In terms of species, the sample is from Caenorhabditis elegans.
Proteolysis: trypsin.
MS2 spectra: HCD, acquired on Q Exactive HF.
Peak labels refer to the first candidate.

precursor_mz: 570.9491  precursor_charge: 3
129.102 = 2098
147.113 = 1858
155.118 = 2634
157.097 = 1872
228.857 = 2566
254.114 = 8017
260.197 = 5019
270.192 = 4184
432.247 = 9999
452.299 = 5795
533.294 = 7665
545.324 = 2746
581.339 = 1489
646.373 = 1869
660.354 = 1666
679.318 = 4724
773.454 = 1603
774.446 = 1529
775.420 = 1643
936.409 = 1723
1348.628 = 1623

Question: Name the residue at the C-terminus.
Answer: It is lysine (K).

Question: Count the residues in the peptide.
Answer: Its length is 14 residues.

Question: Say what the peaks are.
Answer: {"y1": 147.113, "y2": 260.197, "y4": 432.247, "y5": 533.294, "y6": 646.373, "y7": 775.420, "b2": 270.192, "b5": 679.318, "y1-H2O": 129.102, "b4-H3PO4": 452.299, "b5-H3PO4": 581.339}

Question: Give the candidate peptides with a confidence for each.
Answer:
- RLS(ph)IEQEEITGDLK | 99%

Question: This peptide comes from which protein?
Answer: Vacuolar protein sorting-associated protein 13 (vps-13a, Q94010), residues 1950 to 1963.

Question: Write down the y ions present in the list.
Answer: y1, y2, y4, y5, y6 and y7.

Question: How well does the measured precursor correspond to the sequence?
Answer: Theory gives m/z 570.9485; the error is then +1.0 ppm.

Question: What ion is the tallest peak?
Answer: The peak at m/z 432.247 belongs to y4, i.e. the last 4 residues (GDLK), charge 1+.